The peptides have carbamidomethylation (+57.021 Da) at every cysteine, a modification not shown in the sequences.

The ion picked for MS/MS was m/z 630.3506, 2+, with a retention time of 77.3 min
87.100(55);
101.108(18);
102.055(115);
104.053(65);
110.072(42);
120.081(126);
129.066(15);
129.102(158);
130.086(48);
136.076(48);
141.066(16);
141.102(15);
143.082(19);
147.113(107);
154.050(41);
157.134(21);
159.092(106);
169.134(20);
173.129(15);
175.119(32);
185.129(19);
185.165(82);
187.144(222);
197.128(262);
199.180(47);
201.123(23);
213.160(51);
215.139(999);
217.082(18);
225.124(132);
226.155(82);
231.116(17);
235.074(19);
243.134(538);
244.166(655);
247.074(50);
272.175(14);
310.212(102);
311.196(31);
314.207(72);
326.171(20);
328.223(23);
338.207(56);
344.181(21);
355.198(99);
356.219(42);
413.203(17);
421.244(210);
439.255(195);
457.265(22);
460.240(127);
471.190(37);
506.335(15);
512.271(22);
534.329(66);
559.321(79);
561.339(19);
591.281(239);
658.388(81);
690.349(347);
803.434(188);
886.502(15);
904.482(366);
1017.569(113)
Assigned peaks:
- y1, 147.113
- y2, 244.166
- y4, 460.240
- y5, 591.281
- y6, 690.349
- y7, 803.434
- y8, 904.482
- y9, 1017.569
- b2, 243.134
- b3, 356.219
- b4, 457.265
- y1-18, 129.102
- y1-17, 130.086
- y2-18, 226.155
- y3-18, 355.198
- b2-18, 225.124
- b3-18, 338.207
- b4-18, 439.255
- a1, 102.055
- a2, 215.139
- a3, 328.223
- internal LV-28, 185.165
- internal LV, 213.160
- internal SE, 217.082
- internal VM, 231.116
- internal TLV, 314.207
- Imm-K, 101.108
- Imm-M, 104.053
Proposed peptide: ELITLVMSEPK (99%)
Modifications: none
Mass error: +1.9 ppm
Cleavages seen: 8 of 10

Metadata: Proteolytic enzyme: trypsin. Run on Q Exactive.